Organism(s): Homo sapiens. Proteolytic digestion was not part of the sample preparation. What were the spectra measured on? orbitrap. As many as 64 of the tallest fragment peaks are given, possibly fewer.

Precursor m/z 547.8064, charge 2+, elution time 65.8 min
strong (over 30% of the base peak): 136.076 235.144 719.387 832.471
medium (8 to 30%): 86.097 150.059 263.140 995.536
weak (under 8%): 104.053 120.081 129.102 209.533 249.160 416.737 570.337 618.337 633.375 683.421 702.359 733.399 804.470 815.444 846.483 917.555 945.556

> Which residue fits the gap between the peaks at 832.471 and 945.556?
A residue mass of 113.084, that of leucine or isoleucine (L/I), matches the observed gap of 113.085.

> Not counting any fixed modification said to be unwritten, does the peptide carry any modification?
No modifications to list.

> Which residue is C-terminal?
M (methionine).

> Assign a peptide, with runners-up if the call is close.
VYITRAQLM (confidence 99%)

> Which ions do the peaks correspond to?
86.097 Imm-L/I
104.053 Imm-M
136.076 Imm-Y
150.059 y1
235.144 a2
263.140 b2
416.737 b7^2
618.337 y5
633.375 b5
702.359 y6-17
719.387 y6
804.470 a7
815.444 b7-17
832.471 b7
917.555 a8
945.556 b8
995.536 y8

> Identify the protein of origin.
Nucleus accumbens-associated protein 1 (NACC1, Q96RE7), residues 377 to 385.

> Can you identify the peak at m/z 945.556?
Ion: b8. m/z: 945.556. Corresponds to the first 8 residues (VYITRAQL), charge 1+.

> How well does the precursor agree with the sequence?
The computed m/z is 547.8050; the error is therefore +2.6 ppm.

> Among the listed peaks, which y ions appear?
y1, y5, y6 and y8.